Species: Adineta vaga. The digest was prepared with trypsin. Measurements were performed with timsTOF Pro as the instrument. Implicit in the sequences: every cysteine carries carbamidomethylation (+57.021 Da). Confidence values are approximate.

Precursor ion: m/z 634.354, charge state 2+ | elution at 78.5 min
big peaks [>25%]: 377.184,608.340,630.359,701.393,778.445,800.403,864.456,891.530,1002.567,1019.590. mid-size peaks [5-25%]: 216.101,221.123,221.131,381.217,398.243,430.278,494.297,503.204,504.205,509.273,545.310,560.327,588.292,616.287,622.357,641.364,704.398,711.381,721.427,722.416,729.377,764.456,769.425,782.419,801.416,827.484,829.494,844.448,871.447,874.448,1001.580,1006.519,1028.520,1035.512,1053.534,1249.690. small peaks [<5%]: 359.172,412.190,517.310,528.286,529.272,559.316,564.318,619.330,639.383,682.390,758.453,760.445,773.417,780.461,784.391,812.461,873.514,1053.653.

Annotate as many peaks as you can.
778.445 y7, 891.530 y8, 1019.590 y9, 377.184 b3, 1002.567 y9-17, 608.340 y5, 721.427 y6, 1001.580 y9-18, 221.131 a2, 381.217 y3, 494.297 y4, 398.243 internal LGLN, 704.398 y6-17, 760.445 y7-18, 359.172 b3-18, 529.272 b5-18, 873.514 y8-18

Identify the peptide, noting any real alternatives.
TFQLGLNIFSK
Certainty: high, 99%
Other possibilities: none in contention
Looks chimeric with: RADCILAAYYAAEAALR (3+), giving 430.278 y4, 503.204 b4, 559.316 y5, 616.287 b5, 630.359 y6, 701.393 y7, 864.456 y8, 871.447 b8